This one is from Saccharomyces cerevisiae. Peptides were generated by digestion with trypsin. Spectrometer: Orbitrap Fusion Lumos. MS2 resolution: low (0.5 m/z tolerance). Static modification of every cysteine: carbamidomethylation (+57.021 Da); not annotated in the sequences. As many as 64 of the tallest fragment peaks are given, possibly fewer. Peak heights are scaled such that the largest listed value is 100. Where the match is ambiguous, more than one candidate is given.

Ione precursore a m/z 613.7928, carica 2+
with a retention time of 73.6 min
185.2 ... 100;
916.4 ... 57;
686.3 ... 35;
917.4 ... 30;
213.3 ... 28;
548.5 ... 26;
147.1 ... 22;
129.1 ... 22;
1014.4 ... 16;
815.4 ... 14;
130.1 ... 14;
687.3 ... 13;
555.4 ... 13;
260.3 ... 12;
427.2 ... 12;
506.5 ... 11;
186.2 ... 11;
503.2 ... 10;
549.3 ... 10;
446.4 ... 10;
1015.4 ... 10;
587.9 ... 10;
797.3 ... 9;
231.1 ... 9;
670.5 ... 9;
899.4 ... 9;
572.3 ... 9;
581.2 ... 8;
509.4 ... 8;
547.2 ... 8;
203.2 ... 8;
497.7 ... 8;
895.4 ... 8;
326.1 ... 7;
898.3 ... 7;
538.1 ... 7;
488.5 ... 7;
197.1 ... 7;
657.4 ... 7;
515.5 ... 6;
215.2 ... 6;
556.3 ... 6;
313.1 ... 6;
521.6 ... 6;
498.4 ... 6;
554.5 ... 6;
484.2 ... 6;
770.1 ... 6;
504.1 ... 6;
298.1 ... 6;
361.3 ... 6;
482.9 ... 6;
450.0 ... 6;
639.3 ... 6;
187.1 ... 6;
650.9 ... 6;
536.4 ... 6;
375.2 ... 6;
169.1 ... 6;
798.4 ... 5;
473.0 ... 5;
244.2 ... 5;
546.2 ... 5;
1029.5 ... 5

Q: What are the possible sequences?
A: VLTENS[+79.9663]NELK
Estimated probability: 0.95

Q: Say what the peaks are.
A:
147.1	y1
260.3	y2
503.2	y4
670.5	y5
1014.4	y8
213.3	b2
129.1	y1-H2O
572.3	y5-H3PO4
686.3	y6-H3PO4
815.4	y7-H3PO4
895.4	y7-H2O
916.4	y8-H3PO4
1029.5	y9-H3PO4
515.5	y9-H3PO4++
555.4	y9-H2O++
185.2	a2
687.3	y6-H3PO4 isotope
917.4	y8-H3PO4 isotope
1015.4	y8 isotope